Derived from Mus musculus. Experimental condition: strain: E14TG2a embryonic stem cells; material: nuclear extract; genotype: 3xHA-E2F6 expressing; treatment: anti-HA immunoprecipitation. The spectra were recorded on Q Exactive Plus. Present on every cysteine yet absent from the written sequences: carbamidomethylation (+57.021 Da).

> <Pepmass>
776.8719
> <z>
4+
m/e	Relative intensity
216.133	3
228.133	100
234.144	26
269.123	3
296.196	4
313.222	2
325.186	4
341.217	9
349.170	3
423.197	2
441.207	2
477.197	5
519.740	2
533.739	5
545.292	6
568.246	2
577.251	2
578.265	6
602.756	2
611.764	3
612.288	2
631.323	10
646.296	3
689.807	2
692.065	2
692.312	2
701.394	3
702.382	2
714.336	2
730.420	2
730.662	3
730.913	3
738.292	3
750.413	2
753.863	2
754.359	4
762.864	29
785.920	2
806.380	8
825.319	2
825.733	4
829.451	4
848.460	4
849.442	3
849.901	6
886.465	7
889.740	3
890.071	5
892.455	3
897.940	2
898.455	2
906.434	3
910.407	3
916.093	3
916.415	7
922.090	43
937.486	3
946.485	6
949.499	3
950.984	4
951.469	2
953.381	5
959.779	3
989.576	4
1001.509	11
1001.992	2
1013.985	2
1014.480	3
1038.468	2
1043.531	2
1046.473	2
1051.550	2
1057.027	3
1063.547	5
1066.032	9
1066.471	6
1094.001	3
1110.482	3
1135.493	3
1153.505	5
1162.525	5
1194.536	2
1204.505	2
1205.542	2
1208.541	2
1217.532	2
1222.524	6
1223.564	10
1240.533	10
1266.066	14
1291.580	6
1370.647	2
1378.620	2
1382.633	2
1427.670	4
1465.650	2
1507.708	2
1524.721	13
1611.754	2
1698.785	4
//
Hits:
- INIPGNTAHCSQLSSPGFCNTFRPVDSK (almost certain)
Mods: only the fixed ones | Formula: C132H206N40O43S2 | Cleavages seen: 20 of 27 | Measured neutral mass: 3103.458 Da
Explained peaks:
y2-H2O 216.133
b2 228.133
y2 234.144
internal PGN 269.123
a3 313.222
internal NIP 325.186
b3 341.217
y3 349.170
internal PGNTA 441.207
y5 545.292
internal PGNTAH 578.265
y10(2+) 612.288
y6 701.394
y12(2+) 714.336
y13-H2O(2+) 753.863
y13-NH3(2+) 754.359
y13(2+) 762.864
y14(2+) 806.380
y7 848.460
y15(2+) 849.901
y24(3+) 889.740
y24(3+) 13C 890.071
y16(2+) 906.434
y25(3+) 922.090
y8 949.499
y26(3+) 959.779
y18(2+) 1013.985
y18(2+) 13C 1014.480
y9 1063.547
y19(2+) 1094.001
y20(2+) 1162.525
y11 1370.647
y25(2+) 1382.633
y12 1427.670
y13-NH3 1507.708
y13 1524.721
y14 1611.754
y15 1698.785